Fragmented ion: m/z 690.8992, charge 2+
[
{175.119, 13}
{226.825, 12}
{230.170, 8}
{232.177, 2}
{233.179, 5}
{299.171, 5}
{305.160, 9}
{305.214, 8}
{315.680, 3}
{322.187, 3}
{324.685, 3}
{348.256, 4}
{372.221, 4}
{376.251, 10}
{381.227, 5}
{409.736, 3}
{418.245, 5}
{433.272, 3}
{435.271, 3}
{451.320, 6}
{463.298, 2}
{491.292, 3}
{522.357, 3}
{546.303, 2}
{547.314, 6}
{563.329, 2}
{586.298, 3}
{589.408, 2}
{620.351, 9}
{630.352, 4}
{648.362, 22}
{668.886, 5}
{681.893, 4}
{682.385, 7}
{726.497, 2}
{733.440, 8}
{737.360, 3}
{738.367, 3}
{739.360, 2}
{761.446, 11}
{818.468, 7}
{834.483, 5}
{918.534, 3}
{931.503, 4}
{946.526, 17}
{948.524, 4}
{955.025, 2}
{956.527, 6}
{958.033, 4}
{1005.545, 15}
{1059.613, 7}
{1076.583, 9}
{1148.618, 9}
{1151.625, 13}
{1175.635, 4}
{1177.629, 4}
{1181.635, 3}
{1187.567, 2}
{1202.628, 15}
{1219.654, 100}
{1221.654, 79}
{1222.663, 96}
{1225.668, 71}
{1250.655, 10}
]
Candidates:
1. [TMTpro]-AGNTIGQLFR | weak
2. [TMTpro]-AGNTLGQLFR | weak
Observed mass: 1379.784 Da
What each peak is for the first candidate:
175.119 y1
299.171 int. IGQ
305.160 y2-17
305.214 whole tag
322.187 y2
348.256 a1
376.251 b1
418.245 y3-17
433.272 b2
435.271 y3
546.303 y4-17
547.314 b3
563.329 y4
620.351 y5
630.352 b4-18
648.362 b4
681.893 p-18(2+)
682.385 p-17(2+)
733.440 y6
761.446 b5
818.468 b6
834.483 y7
918.534 a7
931.503 y8-17
946.526 b7
948.524 y8
1005.545 y9
1059.613 b8

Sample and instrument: Digestion: trypsin. The instrument in this experiment was Orbitrap Fusion Lumos.